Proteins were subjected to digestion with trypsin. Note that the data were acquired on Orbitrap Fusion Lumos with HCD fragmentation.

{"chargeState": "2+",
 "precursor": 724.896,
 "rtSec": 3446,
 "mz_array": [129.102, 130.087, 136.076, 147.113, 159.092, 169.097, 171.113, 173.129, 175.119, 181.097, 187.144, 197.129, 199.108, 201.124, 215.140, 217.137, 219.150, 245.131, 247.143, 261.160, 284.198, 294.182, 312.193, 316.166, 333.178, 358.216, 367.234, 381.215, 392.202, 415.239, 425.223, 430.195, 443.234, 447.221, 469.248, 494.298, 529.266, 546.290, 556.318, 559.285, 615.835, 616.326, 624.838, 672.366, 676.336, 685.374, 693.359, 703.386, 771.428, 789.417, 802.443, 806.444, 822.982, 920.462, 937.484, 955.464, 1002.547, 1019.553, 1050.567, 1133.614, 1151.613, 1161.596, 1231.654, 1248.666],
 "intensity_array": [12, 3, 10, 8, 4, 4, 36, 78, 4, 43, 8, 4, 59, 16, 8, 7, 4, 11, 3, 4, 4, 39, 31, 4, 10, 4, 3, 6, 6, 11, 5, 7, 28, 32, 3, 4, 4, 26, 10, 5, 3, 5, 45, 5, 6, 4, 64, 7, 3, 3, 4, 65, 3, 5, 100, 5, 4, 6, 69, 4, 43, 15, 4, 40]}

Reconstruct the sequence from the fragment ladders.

In neutral form, the 2+ precursor at m/z 724.896 has a mass of 1447.777 Da.

Reading the y ions from the C-terminus, with water plus a proton (19.018) as the start:
y1 147.113: +128.095 = K
y 333.178: +186.065 = a gap that could be W, or A + D, or E + G
y 447.221: +114.043 = N
y 546.290: +99.069 = V
y 693.359: +147.069 = F
y 806.444: +113.085 = L/I
y 937.484: +131.040 = M
y 1050.567: +113.083 = L/I
y 1151.613: +101.046 = T
y 1248.666: +97.053 = P
Remainder from the last y ion to MH+: 200.12 = a gap that could be L/I + S, or T + V

Partial sequence: {200.12}PTLMLFVN{186.065}K. L = Leu or Ile.

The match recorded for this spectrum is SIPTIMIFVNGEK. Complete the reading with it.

200.12: SI, 200.116 by calculation
186.065: GE, 186.064 by calculation
Calculated mass 1447.774 Da; observed 1447.777 Da.

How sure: very high
Fragment matches: 129.10 -> y1-H2O, 130.09 -> y1-NH3, 147.11 -> y1, 171.11 -> int(PT-CO), 173.13 -> a2, 181.10 -> int(PT-H2O), 187.14 -> int(TI-CO), 197.13 -> int(TI-H2O), 199.11 -> int(PT), 201.12 -> b2, 215.14 -> int(TI), 217.14 -> int(IM-CO), 219.15 -> int(FV-CO), 245.13 -> int(IM), 247.14 -> int(FV), 261.16 -> int(IF), 294.18 -> int(IPT-H2O), 312.19 -> int(IPT), 333.18 -> y3, 358.22 -> int(IMI), 381.22 -> b4-H2O, 392.20 -> int(MIF), 430.20 -> y4-NH3, 443.23 -> int(PTIM), 447.22 -> y4, 469.25 -> y8++, 494.30 -> b5-H2O, 529.27 -> y5-NH3, 546.29 -> y5, 556.32 -> int(PTIMI), 615.84 -> y11-H2O++, 616.33 -> y11-NH3++, 624.84 -> y11++, 676.34 -> y6-NH3, 693.36 -> y6, 703.39 -> int(PTIMIF), 789.42 -> y7-NH3, 806.44 -> y7, 920.46 -> y8-NH3, 937.48 -> y8, 1050.57 -> y9, 1133.61 -> y10-H2O, 1151.61 -> y10, 1231.65 -> y11-NH3, 1248.67 -> y11